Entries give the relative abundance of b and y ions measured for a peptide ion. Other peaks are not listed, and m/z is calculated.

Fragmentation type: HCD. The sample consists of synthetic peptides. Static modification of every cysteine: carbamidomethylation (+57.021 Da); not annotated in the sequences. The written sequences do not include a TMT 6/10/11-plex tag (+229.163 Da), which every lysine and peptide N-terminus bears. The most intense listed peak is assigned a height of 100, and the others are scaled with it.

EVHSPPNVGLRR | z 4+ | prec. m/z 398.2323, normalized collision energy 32
811.490 16 (y7)
714.437 7 (y6)
682.372 8 (b4)
600.394 3 (y5)
595.340 15 (b3)
501.326 7 (y4)
498.291 41 (y9^2)
472.603 7 (b11^3)
458.281 100 (b2)
454.775 76 (y8^2)
406.248 83 (y7^2)
390.216 5 (b5^2)
378.216 3 (y10^3)
359.213 54 (b1)
357.722 3 (y6^2)
341.690 15 (b4^2)
331.220 9 (y2)
303.519 4 (y8^3)
300.701 4 (y5^2)
298.174 29 (b3^2)
175.119 40 (y1)

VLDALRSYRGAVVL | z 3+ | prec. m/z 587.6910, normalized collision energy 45
864.494 11 (y8)
777.462 3 (y7)
741.471 8 (b5)
716.917 5 (y13^2)
680.899 2 (b10^2)
660.375 6 (y12^2)
628.387 29 (b4)
614.398 1 (y6)
602.862 30 (y11^2)
574.337 6 (b8^2)
567.343 1 (y10^2)
557.350 100 (b3)
510.801 3 (y9^2)
492.806 4 (b7^2)
449.290 8 (b6^2)
442.323 21 (b2)
330.239 6 (y3)
329.239 40 (b1)
231.170 18 (y2)
132.102 14 (y1)

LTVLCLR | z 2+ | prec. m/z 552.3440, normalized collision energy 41
816.485 31 (b5)
761.434 47 (y6)
660.386 14 (y5)
656.454 77 (b4)
561.318 12 (y4)
543.370 100 (b3)
448.234 10 (y3)
444.302 54 (b2)
343.254 32 (b1)
288.203 14 (y2)
175.119 83 (y1)